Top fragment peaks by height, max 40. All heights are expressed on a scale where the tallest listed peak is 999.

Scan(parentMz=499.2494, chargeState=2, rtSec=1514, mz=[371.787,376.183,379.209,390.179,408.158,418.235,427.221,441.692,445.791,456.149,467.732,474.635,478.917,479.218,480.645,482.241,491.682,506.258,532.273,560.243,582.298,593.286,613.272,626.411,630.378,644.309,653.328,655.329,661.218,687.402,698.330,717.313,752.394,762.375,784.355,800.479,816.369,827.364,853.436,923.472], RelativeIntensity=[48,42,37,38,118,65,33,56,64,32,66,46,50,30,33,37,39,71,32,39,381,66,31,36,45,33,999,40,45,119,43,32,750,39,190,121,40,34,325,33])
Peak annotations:
376.183 → internal VFE
427.221 → y7++
506.258 → y4
653.328 → y5
752.394 → y6
853.436 → y7
Candidates:
1) GSTVFEMVK - confident
Modified residues: none | Molecular formula: C44H72N10O14S | Calculated mass: 996.4950 Da | Intensity explained: 51% | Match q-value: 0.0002 | From protein: NAD-dependent epimerase/dehydratase domain-containing protein (PDIGIT_LOCUS1920, A0A9W4XKY6) | Position in protein: 354-362 | Protein's organism: Periconia digitata | Observed mass: 996.484 Da

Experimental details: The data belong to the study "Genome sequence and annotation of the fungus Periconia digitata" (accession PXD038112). The sample is from Periconia digitata. Sample details: strain: Y3 (CNCM I-4278); material: mycelium. The protein sample was treated with trypsin for digestion. The spectra were recorded on timsTOF Pro.